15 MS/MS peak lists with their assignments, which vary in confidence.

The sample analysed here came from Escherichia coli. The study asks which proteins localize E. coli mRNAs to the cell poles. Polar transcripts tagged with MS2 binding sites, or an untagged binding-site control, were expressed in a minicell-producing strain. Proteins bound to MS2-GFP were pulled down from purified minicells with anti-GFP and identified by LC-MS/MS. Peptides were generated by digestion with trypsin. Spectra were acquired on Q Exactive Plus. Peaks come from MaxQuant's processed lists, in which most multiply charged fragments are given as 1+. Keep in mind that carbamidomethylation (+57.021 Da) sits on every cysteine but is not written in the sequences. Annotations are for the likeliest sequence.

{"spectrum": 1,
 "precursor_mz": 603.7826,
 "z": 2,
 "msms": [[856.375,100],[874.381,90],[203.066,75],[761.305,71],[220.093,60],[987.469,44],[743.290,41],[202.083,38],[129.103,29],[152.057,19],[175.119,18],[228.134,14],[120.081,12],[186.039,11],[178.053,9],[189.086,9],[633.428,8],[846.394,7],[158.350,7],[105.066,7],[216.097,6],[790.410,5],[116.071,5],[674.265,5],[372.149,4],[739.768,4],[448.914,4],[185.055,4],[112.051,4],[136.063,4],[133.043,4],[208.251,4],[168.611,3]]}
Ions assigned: none made
First choice: none found

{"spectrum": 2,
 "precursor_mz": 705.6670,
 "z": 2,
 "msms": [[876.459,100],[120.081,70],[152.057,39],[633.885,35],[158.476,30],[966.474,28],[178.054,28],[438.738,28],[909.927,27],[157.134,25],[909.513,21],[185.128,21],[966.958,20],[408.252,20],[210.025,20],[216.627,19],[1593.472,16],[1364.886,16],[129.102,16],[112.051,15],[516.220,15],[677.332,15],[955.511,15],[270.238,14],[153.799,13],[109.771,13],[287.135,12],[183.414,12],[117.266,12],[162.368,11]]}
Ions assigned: none made
First choice: unknown

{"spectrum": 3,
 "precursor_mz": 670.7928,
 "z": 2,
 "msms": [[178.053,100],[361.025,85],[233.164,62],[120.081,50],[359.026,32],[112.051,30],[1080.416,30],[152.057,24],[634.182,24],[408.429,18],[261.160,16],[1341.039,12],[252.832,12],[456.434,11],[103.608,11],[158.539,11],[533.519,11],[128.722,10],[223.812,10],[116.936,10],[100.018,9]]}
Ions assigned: none made
First choice: unassigned

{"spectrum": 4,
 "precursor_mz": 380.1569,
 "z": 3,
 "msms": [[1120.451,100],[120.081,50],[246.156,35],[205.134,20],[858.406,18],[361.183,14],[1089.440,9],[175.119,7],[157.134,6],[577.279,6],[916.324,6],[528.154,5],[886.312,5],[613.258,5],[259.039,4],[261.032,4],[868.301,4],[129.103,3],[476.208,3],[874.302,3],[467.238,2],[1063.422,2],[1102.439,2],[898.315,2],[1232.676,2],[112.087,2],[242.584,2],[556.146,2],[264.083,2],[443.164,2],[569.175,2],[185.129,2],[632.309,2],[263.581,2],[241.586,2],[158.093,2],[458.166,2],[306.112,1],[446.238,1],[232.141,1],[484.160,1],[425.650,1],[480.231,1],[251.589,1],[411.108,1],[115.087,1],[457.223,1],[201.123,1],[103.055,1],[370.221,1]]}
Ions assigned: none made
First choice: none found

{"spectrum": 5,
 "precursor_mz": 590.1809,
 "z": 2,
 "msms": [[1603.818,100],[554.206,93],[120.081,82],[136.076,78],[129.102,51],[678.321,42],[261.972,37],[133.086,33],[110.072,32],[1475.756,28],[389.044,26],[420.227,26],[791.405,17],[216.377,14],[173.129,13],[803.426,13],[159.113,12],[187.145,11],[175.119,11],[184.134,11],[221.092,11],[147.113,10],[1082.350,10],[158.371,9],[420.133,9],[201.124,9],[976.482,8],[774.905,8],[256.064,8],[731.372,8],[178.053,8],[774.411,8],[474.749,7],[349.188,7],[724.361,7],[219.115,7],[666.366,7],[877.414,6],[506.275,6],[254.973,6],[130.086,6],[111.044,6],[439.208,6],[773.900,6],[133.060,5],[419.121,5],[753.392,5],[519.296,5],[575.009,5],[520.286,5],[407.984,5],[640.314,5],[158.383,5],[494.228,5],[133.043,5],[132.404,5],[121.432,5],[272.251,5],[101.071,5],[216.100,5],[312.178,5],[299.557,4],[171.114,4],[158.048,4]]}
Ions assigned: none made
First choice: no reliable match

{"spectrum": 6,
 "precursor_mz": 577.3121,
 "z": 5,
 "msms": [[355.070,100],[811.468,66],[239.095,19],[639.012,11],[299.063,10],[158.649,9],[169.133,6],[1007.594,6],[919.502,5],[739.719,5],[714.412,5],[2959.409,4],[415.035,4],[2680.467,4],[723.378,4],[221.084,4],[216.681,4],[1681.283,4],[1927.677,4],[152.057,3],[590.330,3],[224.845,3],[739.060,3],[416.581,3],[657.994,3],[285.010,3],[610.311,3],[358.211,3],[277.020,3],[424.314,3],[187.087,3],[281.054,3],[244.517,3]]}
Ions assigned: none made
First choice: no peptide assigned

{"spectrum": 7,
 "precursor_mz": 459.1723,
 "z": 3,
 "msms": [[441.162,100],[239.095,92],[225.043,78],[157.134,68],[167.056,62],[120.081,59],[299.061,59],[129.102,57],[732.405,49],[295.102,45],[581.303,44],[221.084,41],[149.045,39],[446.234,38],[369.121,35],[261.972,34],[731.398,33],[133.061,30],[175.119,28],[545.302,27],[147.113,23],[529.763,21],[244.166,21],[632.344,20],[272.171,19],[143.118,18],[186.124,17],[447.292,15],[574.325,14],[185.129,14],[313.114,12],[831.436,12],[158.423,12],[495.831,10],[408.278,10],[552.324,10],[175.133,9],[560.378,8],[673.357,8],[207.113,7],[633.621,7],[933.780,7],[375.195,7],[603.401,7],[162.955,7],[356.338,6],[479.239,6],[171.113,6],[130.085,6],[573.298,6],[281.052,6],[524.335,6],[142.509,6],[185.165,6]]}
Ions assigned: none made
First choice: unassigned

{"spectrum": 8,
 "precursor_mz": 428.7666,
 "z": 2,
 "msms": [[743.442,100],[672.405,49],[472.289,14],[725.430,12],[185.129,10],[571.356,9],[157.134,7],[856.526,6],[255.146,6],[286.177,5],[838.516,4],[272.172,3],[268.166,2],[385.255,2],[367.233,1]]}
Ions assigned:
  272.172 y2
  672.405 y6
  743.442 y7
  185.129 b2
  255.146 y2-NH3
  725.430 y7-H2O
  157.134 a2
  856.526 parent
First choice: LASVLTPR
Probability: 65%
Not ruled out: LASVITPR 5%

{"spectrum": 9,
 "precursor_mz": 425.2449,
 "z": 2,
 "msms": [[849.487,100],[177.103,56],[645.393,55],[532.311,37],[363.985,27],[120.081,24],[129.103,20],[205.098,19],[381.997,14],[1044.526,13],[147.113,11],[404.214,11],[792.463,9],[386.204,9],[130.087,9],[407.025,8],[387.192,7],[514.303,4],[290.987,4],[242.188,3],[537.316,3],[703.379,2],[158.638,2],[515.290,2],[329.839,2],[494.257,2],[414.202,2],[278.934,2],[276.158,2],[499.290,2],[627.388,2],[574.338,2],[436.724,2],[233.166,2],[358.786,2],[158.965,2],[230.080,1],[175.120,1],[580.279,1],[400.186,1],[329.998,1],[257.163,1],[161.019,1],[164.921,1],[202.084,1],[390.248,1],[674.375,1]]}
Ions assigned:
  147.113 y1
  276.158 y2
  404.214 y3
  532.311 y4
  645.393 y5
  792.463 y6
  205.098 b2
  574.338 b5
  703.379 b6
  129.103 y1-H2O
  130.087 y1-NH3
  386.204 y3-H2O
  387.192 y3-NH3
  514.303 y4-H2O
  627.388 y5-H2O
  177.103 a2
  849.487 parent
  242.188 int. IK
  257.163 int. KQ
  499.290 int. IKQE
  120.081 Imm-F
First choice: GFIKQEK
Probability: 98%
Bonds covered: 6 of 6

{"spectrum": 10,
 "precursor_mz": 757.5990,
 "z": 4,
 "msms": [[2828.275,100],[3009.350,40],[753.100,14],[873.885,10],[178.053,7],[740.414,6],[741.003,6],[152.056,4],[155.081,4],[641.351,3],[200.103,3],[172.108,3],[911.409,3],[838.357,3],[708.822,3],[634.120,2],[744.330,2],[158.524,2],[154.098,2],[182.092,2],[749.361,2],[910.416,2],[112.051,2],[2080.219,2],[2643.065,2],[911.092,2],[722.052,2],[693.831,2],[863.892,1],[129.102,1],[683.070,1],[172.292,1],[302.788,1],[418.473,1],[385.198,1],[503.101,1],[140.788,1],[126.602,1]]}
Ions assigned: none made
First choice: not identified

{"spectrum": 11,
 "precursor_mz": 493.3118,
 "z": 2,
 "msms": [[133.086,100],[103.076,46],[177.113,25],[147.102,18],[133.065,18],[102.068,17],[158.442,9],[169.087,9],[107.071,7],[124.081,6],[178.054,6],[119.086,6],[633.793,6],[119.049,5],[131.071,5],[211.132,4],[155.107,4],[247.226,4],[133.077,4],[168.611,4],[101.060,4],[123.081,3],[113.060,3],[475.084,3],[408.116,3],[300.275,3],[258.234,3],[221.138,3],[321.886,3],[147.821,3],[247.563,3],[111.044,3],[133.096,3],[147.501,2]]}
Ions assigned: none made
First choice: unknown

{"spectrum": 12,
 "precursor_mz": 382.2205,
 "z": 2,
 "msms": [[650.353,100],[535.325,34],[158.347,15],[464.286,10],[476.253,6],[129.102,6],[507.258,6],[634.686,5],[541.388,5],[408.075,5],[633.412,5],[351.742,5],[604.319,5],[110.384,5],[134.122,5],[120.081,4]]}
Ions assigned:
  464.286 y4
  535.325 y5
  650.353 y6
  129.102 y1-H2O
  120.081 Imm-F
First choice: IDAFGLK
Probability: 80%

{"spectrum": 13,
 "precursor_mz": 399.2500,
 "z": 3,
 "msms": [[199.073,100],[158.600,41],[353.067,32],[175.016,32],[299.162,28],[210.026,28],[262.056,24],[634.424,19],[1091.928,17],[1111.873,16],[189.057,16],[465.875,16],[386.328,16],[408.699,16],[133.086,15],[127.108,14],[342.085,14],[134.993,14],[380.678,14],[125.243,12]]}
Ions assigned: none made
First choice: no confident match

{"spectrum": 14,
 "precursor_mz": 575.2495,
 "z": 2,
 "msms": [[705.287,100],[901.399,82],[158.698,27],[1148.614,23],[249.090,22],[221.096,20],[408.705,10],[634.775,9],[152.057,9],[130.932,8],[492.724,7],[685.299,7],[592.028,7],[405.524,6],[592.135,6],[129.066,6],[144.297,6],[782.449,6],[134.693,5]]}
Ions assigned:
  705.287 y6
  901.399 y8
  249.090 b2
  492.724 y9-H2O++
  221.096 a2
First choice: M[Oxidation]TPVPDCGEK
Probability: 55%

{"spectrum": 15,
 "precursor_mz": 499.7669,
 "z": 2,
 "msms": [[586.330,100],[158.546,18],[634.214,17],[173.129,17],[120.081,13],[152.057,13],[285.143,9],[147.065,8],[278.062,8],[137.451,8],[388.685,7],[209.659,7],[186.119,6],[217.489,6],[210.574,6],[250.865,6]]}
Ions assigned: none made
First choice: unknown